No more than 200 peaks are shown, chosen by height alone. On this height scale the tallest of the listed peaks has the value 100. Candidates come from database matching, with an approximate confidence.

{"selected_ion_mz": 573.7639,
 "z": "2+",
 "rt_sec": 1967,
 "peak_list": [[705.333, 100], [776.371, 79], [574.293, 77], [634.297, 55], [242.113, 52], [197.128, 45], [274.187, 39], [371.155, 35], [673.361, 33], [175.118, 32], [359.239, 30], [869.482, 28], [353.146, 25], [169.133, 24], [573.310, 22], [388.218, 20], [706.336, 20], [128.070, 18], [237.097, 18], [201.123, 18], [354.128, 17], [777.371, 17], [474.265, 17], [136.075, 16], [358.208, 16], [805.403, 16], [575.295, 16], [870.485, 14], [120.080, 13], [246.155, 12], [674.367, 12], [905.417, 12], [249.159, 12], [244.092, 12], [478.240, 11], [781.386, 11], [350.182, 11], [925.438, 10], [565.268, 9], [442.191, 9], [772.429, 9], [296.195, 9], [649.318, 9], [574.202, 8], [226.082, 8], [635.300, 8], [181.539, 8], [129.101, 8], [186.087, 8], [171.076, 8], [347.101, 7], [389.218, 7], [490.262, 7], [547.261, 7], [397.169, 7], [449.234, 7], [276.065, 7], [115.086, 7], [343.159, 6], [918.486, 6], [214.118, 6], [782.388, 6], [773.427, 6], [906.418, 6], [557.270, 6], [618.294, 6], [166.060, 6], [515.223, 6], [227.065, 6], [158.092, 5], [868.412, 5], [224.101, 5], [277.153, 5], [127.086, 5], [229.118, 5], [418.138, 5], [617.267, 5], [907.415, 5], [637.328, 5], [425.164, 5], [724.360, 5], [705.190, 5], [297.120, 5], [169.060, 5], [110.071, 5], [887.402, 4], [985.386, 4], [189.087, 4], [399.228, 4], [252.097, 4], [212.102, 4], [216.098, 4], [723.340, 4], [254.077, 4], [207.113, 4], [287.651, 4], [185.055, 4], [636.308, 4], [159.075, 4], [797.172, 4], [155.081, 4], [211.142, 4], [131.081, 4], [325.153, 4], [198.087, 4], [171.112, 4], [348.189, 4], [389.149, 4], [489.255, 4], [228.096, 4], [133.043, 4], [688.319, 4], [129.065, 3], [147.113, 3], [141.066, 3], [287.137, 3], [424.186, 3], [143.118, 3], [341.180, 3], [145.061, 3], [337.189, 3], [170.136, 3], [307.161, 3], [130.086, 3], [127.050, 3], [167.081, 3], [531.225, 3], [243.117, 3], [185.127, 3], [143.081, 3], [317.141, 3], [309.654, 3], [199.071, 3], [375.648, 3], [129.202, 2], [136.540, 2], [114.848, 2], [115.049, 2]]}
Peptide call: (fo)-VNEAAC(cam)DIAR, probability 0.85
PTMs: formylation on the N-terminus and carbamidomethylation on C6; Chemical formula: C45H75N15O18S; Calculated mass: 1145.5135 Da; Precursor mass error: -0.2 ppm
Marked peaks: 115.09 [int. AA-CO] | 128.07 [b1] | 133.04 [imm C(cam)] | 143.08 [int. AA] | 158.09 [y1-NH3] | 175.12 [y1] | 185.13 [int. IA] | 201.12 [int. DI-CO] | 214.12 [a2] | 216.10 [int. NE-CO] | 224.10 [b2-H2O] | 226.08 [int. NE-H2O] | 229.12 [int. DI] | 242.11 [b2] | 243.12 [b2+i] | 244.09 [int. NE] | 246.16 [y2] | 276.07 [int. C(cam)D] | 343.16 [a3] | 347.10 [int. AC(cam)D] | 353.15 [b3-H2O] | 354.13 [b3-NH3] | 359.24 [y3] | 371.16 [b3] | 389.15 [int. C(cam)DI] | 418.14 [int. AAC(cam)D] | 424.19 [b4-H2O] | 425.16 [b4-NH3] | 442.19 [b4] | 474.27 [y4] | 617.27 [y5-NH3] | 634.30 [y5] | 635.30 [y5+i] | 636.31 [y5+2i] | 705.33 [y6] | 706.34 [y6+i] | 776.37 [y7] | 777.37 [y7+i] | 887.40 [y8-H2O] | 905.42 [y8] | 906.42 [y8+i] | 907.42 [y8+2i]

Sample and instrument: Sample from Mus musculus. Sample details: material: liver extracellular matrix scaffold; genotype: wild type (Mfap2+/+ littermate); treatment: carbon tetrachloride (CCl4) injection; time: 8 weeks of CCl4; extract: decellularized insoluble matrix, in-solution digest. Cleavage enzyme: trypsin. Recorded with HCD fragmentation (instrument: LTQ Orbitrap Elite).